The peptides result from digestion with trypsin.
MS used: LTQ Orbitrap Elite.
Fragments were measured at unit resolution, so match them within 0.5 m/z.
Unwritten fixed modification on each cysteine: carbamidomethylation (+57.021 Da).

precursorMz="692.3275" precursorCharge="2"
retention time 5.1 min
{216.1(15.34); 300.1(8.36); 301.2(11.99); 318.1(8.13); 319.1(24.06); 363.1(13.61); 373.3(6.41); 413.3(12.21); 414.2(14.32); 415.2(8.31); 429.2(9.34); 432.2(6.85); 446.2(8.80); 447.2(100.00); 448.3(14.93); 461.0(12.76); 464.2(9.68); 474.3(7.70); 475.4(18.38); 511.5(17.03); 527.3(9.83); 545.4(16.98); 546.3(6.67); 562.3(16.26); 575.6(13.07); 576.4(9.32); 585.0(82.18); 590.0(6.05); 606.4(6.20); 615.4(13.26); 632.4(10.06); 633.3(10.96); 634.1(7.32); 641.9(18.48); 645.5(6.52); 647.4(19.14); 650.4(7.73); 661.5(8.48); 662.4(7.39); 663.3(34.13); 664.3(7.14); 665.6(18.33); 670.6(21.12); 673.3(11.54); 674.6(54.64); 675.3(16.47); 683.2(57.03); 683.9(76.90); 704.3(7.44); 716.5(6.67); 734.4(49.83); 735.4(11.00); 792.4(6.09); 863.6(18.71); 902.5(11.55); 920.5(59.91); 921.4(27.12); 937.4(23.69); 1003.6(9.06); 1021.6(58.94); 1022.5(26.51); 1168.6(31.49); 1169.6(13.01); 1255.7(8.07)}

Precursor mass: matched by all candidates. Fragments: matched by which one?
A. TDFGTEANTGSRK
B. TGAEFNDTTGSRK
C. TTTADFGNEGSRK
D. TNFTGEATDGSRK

D fits best. Matched ions (b and y): 4 for A, 4 for B, 4 for C and 18 for D.

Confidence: very high, 99%
Annotation: y4 447.2; y5 562.3; y6 663.3; y7 734.4; y8 863.6; y8^2 432.2; y9 920.5; y9^2 461.0; y10 1021.6; y10^2 511.5; y11 1168.6; y11^2 585.0; y12^2 641.9; b2 216.1; b3 363.1; b4 464.2; b6 650.4; b9 937.4; y3-NH3 373.3; y4-H2O 429.2; y7-H2O 716.5; y9-H2O 902.5; b4-H2O 446.2; b6-NH3 633.3; b7-NH3 704.3; precursor-H2O^2 683.2; y4 iso1 448.3; y6 iso1 664.3; y7 iso1 735.4; y9 iso1 921.4; y10 iso1 1022.5; y11 iso1 1169.6